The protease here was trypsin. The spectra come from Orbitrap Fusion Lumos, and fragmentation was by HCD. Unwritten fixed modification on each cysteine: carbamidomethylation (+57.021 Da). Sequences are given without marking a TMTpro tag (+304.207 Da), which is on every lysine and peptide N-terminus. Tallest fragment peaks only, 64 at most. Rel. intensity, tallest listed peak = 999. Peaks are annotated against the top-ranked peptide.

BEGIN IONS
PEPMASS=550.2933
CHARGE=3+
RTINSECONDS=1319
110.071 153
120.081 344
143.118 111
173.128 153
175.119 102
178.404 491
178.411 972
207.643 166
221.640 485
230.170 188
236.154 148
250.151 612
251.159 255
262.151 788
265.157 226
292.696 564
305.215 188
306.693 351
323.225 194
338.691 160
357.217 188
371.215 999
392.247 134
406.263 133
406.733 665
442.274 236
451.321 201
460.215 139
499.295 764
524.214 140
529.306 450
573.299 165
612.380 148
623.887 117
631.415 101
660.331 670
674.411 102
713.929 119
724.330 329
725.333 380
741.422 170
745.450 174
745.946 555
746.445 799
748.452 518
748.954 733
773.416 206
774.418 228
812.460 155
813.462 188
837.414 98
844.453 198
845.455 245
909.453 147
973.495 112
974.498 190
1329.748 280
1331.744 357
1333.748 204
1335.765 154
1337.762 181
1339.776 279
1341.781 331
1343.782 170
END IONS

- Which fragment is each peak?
  175.119 = y1 +R, 262.151 = y2 +S, 524.214 = y4 +M(ox)D, 724.330 = y6 +SI, 837.414 = y7 +I, 442.274 = b1 +H, 221.640 = b1^2, 499.295 = b2 +G, 250.151 = b2^2, 612.380 = b3 +L, 306.693 = b3^2, 741.422 = b4 +E, 371.215 = b4^2, 812.460 = b5 +A, 406.733 = b5^2, 460.215 = y4-CH4SO, 573.299 = y5-CH4SO, 660.331 = y6-CH4SO, 773.416 = y7-CH4SO, 844.453 = y8-CH4SO, 973.495 = y9-CH4SO, 110.071 = imm H, 305.215 = tag ion

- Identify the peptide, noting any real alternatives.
  HGLEAISIM(ox)DSR
Match confidence: very high, 99%

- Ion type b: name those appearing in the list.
  b1, b2, b3, b4 and b5.

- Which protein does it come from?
  Valine--tRNA ligase (VARS1, P26640), residues 607 to 618.